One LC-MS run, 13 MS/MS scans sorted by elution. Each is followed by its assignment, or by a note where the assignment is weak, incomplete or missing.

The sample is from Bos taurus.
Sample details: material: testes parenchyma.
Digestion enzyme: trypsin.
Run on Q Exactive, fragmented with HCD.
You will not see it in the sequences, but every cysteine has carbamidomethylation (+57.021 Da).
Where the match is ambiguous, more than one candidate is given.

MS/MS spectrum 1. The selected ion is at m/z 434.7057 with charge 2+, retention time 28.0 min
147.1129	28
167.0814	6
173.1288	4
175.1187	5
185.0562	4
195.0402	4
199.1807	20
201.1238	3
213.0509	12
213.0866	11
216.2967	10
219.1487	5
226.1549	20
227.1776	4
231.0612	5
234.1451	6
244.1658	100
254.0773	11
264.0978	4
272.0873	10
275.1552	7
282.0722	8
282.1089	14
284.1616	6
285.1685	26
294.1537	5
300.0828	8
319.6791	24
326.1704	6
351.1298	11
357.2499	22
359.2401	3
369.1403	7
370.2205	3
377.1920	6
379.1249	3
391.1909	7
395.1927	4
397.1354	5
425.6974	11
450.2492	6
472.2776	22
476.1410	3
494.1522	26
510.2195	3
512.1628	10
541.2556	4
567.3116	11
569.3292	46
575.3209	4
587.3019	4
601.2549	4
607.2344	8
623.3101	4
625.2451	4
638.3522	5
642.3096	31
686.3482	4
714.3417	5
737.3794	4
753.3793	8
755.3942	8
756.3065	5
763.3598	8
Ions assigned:
  147.11 y1 +K
  638.35 y5
  319.68 y5(2+)
  753.38 y6 +D
  377.19 y6(2+)
  231.06 b2 +DD
  213.05 b2-18
  425.70 precursor-18(2+)
Best candidate: DDQLSYK [favoured, 70%]

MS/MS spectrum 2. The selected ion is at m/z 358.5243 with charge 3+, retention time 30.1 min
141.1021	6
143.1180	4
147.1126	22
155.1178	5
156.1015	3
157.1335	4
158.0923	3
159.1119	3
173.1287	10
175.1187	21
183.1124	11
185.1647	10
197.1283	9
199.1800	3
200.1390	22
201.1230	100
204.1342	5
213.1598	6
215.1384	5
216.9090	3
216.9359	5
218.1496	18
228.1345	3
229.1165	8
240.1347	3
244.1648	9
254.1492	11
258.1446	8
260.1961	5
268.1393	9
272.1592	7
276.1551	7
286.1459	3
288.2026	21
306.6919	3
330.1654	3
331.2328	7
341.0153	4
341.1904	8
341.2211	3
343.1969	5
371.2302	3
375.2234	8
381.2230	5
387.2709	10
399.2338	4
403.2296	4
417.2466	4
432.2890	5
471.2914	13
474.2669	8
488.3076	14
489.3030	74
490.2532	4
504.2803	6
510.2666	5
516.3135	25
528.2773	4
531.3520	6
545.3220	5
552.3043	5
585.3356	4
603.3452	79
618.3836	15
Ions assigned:
  175.12 y1 +R
  288.20 y2 +L
  417.25 y3 +E
  399.23 b3 +ERL
  528.28 b4 +E
  158.09 y1-17
  268.14 b2-18
  381.22 b3-18
  510.27 b4-18
Best candidate: ERLEEELR [favoured, 65%]; alternatively ERELEEIR [outside chance, 20%]
The evidence is split between these peptides.

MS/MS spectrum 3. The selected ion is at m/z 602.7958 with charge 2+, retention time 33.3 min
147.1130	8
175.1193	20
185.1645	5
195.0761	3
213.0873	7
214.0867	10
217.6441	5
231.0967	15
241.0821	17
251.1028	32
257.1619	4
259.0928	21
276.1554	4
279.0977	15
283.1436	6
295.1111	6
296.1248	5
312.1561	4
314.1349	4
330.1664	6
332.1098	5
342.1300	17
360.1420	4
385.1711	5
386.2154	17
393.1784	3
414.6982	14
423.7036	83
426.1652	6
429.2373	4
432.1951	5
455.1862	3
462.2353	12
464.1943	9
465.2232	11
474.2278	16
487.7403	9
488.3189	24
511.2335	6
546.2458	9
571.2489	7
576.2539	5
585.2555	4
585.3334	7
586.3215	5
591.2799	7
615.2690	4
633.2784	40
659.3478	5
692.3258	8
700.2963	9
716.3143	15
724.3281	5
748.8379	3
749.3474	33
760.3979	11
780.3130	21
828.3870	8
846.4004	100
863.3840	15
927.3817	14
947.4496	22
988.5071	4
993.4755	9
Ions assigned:
  175.12 y1 +R
  659.35 y5
  760.40 y6 +T
  988.51 y8 +DL
  332.11 b3 +DTD
  546.25 b5 +LT
Best candidate: DTDLTNEQIR [probable, 90%]
Protein's organism: Bos taurus
Looks chimeric with: EETPGTEWEK [z=2] - y1 147.11, b2 259.09, y2 276.16, b3 360.14, y3 462.24, y4 591.28, y5 692.33, y6 749.35, y7 846.40, y8 947.45

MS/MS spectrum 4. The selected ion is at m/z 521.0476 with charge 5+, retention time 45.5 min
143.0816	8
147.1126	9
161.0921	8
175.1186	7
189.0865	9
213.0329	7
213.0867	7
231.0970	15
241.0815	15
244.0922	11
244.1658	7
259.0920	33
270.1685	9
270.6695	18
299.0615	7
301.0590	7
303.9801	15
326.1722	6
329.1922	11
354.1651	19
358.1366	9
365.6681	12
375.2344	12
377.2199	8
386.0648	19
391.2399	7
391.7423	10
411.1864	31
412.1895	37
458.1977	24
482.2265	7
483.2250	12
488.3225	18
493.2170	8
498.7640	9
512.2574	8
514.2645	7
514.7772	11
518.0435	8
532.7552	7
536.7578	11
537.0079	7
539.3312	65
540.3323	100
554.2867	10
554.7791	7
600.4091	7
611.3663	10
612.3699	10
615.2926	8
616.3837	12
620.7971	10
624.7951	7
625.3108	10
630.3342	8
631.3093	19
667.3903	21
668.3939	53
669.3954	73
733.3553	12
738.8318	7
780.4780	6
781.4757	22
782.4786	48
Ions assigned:
  175.12 y1 +R
  375.23 y3 +SL
  488.32 y4 +L
  616.38 y5 +Q
  377.22 y6(2+) +H
  498.76 y8(2+) +NE
  620.80 y10(2+) +DE
  615.29 y15(3+)
  458.20 b4
  738.83 b12(2+)
  554.29 y9-18(2+)
  554.78 y9-17(2+)
Best candidate: ADRDYHFKVDNDENEHQLSLR [probable, 90%]

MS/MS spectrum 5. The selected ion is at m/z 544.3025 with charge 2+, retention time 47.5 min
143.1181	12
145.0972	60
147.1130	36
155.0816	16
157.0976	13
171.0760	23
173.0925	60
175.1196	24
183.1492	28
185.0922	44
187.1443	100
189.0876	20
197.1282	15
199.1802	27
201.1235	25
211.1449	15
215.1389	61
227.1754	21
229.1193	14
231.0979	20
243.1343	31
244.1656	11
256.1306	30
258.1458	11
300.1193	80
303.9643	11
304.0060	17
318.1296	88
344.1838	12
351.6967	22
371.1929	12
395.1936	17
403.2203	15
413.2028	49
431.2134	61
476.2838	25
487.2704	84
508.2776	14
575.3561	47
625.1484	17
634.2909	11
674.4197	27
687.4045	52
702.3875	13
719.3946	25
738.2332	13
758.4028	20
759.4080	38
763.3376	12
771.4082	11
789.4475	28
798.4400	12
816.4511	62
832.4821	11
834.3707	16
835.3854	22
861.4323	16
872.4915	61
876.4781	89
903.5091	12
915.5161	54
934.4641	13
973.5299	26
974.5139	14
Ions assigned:
  147.11 y1 +K
  687.40 y6
  816.45 y7 +E
  915.52 y8 +V
  173.09 b2 +TA
  258.15 y2-18
  798.44 y7-18
  155.08 b2-18
  145.10 a2
  244.17 a3
Best candidate: TAVEGLQLEK [probable, 90%]
Protein's organism: Bos taurus
Looks chimeric with: LPSDVVTTVR [z=2] - y1 175.12, b2 211.14, b4 413.20, y4 476.28, y5 575.36, y6 674.42, y7 789.45, y8 876.48, y9 973.53

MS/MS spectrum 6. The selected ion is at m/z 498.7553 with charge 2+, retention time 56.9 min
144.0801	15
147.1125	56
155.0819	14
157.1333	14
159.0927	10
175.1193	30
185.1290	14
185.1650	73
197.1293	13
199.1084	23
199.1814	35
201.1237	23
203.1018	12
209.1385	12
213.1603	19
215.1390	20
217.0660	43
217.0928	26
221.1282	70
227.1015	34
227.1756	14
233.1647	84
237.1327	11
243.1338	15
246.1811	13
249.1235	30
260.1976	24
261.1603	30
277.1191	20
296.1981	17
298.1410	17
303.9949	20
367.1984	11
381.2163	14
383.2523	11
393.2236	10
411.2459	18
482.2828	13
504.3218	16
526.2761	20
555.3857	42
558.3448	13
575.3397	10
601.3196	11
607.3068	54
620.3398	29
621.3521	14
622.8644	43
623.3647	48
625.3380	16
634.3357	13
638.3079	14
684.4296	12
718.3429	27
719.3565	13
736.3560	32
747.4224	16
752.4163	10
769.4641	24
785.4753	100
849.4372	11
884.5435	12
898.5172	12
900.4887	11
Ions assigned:
  147.11 y1 +K
  381.22 y3 +FS
  607.31 y5 +PE
  736.36 y6 +E
  849.44 y7 +L
  261.16 b2 +FL
  718.34 y6-18
  233.16 a2
Best candidate: FLEPEFSK [secure, 99%]
Protein's organism: Bos taurus

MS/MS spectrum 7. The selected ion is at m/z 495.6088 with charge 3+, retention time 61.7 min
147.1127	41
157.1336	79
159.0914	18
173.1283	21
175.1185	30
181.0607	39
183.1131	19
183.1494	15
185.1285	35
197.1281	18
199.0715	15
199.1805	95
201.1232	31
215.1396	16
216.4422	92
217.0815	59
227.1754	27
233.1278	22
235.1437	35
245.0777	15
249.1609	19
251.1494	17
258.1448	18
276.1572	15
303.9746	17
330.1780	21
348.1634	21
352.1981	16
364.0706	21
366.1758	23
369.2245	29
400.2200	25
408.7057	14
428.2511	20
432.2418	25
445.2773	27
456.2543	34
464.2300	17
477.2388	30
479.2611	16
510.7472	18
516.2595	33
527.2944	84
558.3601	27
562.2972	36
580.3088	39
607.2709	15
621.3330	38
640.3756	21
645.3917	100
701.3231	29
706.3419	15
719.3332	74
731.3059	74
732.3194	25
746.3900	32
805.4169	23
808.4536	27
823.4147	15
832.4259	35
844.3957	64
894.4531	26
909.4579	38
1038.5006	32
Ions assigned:
  147.11 y1 +K
  445.28 y4 +QAV
  558.36 y5 +L
  645.39 y6 +S
  808.45 y7 +Y
  366.18 b3 +EVH
  479.26 b4 +L
  580.31 b5 +T
  464.23 b8(2+) +PYS
  428.25 y4-17
  348.16 b3-18
  562.30 b5-18
  330.18 b6-18(2+)
  201.12 a2
  352.20 HLT internal
  400.22 SLQA internal
Best candidate: EVHLTPYSLQAVK [secure, 99%]
Protein's organism: Bos taurus
Looks chimeric with: SWRADDILASPPR [z=3] - y1 175.12, y3 369.22, y4 456.25, y5 527.29, y6 640.38, b6 731.31, b7 844.40

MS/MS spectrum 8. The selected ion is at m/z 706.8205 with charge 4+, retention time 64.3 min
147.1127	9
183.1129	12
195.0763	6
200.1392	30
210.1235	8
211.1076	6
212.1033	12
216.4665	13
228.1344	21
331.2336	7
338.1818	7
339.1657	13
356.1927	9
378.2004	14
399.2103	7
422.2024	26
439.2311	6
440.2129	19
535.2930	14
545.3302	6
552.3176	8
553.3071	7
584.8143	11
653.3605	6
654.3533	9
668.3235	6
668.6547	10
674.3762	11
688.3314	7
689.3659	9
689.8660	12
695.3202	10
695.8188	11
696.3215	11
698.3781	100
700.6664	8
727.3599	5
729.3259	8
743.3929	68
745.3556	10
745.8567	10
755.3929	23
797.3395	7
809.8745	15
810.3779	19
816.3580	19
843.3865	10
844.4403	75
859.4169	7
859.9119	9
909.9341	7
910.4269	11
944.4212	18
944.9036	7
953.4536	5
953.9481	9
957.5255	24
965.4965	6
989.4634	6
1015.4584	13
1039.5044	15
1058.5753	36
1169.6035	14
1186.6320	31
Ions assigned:
  147.11 y1 +K
  755.39 y7
  378.20 y7(2+)
  797.34 b12(2+)
  729.33 y13-18(2+)
  944.90 b15-18(2+)
Best candidate: AYHYVEWRPM(ox)DEPESYPDEIGPK [uncertain, 60%]
Looks chimeric with: NPSTVEVFDLAQSNSEHSR [z=3] - b2 212.10, y3 399.21, b7 727.36, y7 816.36, y8 944.42, b9 989.46, y9 1015.46

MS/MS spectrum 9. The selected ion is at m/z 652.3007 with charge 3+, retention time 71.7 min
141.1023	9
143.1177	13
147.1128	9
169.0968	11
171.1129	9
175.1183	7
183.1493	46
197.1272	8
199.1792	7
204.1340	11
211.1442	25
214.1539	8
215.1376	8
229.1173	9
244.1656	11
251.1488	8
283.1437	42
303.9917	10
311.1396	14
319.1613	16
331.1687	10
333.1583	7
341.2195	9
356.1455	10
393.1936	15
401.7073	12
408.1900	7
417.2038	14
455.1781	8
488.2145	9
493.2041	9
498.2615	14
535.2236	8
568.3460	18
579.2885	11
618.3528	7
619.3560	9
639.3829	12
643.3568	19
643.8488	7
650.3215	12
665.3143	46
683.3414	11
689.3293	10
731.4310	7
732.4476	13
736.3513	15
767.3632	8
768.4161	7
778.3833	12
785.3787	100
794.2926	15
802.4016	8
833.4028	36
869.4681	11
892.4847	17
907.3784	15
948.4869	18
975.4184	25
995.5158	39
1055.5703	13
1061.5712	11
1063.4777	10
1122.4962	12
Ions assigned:
  147.11 y1 +K
  665.31 y5
  333.16 y5(2+)
  736.35 y6 +A
  833.40 y7 +P
  417.20 y7(2+)
  535.22 b4
  975.42 b8
  488.21 b8(2+)
  1122.50 b9 +F
Best candidate: YSFHPVEDFPAPEEYK [probable, 90%]
Protein's organism: Bos taurus
Looks chimeric with: HGEPEEDIVGLQAFQER [z=3] - y1 175.12, y4 579.29, y5 650.32, y6 778.38, b7 794.29, b8 907.38, y8 948.49

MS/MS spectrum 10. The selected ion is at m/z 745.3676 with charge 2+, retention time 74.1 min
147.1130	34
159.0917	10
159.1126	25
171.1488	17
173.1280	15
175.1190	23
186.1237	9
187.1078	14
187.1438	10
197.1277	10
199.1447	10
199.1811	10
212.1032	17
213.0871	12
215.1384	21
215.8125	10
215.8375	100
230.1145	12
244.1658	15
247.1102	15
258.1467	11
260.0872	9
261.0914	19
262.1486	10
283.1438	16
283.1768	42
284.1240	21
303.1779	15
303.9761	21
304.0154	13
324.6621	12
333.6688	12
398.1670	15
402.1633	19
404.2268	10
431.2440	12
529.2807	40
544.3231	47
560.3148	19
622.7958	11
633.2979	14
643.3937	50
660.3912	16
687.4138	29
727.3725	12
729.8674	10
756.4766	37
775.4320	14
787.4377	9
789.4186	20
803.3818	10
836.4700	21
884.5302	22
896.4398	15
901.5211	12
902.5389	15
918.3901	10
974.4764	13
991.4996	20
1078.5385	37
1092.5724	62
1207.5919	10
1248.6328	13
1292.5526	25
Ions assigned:
  175.12 y1 +R
  262.15 y2 +S
  404.23 y4 +AA
  896.44 y8
  1092.57 y10 +PV
  1207.59 y11 +D
  212.10 b3 +GGP
  283.14 b4 +A
  398.17 b5 +D
Best candidate: GGPADPVDYLTAASR [probable, 90%]
Protein's organism: Bos taurus

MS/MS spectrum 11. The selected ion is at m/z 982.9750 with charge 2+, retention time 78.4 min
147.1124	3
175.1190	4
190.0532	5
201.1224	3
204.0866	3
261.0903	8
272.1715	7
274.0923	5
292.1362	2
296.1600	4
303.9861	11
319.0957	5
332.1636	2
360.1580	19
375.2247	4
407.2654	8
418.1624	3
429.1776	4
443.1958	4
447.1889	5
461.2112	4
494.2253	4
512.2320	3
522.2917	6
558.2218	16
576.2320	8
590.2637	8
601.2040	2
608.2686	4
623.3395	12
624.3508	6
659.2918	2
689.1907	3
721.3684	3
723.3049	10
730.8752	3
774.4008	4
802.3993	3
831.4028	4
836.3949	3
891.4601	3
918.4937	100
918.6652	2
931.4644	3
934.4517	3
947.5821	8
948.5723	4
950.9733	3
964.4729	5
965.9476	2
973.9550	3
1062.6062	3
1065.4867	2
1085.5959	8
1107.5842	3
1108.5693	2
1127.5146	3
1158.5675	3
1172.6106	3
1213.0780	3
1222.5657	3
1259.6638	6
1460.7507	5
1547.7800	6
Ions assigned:
  175.12 y1 +R
  947.58 y8
  1062.61 y9 +D
  1460.75 y13
  730.88 y13(2+)
  1547.78 y14 +S
  774.40 y14(2+)
  190.05 b1 +(ac)-M(ox)
  319.10 b2 +E
  418.16 b3 +V
  950.97 precursor-64(2+)
Best candidate: (ac)-M(ox)EVSGPEDDPLLAQLHR [probable, 90%]
Protein's organism: Bos taurus

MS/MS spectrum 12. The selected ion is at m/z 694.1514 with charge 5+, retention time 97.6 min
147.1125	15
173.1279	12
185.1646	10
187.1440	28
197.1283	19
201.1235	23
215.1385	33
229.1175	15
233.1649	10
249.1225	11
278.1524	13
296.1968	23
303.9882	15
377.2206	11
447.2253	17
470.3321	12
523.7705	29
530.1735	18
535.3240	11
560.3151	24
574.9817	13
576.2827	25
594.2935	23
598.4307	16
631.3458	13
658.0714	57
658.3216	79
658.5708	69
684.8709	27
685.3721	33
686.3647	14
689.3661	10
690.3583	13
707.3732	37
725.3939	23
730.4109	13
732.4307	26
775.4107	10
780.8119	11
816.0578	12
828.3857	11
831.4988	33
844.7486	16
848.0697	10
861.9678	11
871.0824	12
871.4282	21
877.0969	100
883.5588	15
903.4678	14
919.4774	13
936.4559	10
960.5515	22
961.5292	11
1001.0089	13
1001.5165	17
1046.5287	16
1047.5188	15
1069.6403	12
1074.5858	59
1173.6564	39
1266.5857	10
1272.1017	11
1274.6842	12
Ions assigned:
  147.11 y1 +K
  187.14 y3(2+) +LL
  470.33 y4 +P
  598.43 y5 +K
  883.56 y8 +GLD
  1069.64 y9 +W
  535.32 y9(2+)
  861.97 y14(2+)
  574.98 y14(3+)
  919.48 y15(2+) +D
  1001.01 y16(2+) +Y
  1266.59 y21(2+)
  844.75 y21(3+)
  877.10 y22(3+) +P
  201.12 b2 +IS
  725.39 b6
  560.32 b5-18
  707.37 b6-18
  173.13 a2
  530.17 PSDDD internal
  1001.52 y16(2+) M+1
Best candidate: ISYLTFLPSDDDVYDCKVEHWGLDKPLLK [probable, 90%]
Looks chimeric with: ITVNEVELLVMK [z=2] - b2 215.14, y2 278.15, y3 377.22, y6 732.43, y7 831.50, y9 1074.59, y10 1173.66

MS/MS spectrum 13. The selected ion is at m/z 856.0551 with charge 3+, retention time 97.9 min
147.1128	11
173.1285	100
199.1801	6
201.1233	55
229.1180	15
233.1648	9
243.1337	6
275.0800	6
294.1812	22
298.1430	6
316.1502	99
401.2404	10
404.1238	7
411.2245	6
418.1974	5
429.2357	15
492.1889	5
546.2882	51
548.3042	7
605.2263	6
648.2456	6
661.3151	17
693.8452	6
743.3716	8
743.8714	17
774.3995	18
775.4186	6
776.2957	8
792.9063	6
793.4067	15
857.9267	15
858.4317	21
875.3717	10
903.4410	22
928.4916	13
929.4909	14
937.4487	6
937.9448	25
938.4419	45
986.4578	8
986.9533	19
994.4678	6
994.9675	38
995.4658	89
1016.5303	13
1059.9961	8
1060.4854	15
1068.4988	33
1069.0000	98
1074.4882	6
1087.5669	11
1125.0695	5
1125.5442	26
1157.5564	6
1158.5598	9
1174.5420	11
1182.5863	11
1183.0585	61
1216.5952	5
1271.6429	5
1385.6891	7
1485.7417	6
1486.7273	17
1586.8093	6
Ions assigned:
  147.11 y1 +K
  546.29 y5
  661.32 y6 +D
  774.40 y7 +I
  903.44 y8 +E
  1016.53 y9 +L
  1087.57 y10 +A
  1216.60 y11 +E
  1174.54 y21(2+)
  648.25 b5
  776.30 b7 +GA
  875.37 b8 +V
Best candidate: MSDWQGAVDSCLEALEIDPSNTK [probable, 90%]
Protein's organism: Bos taurus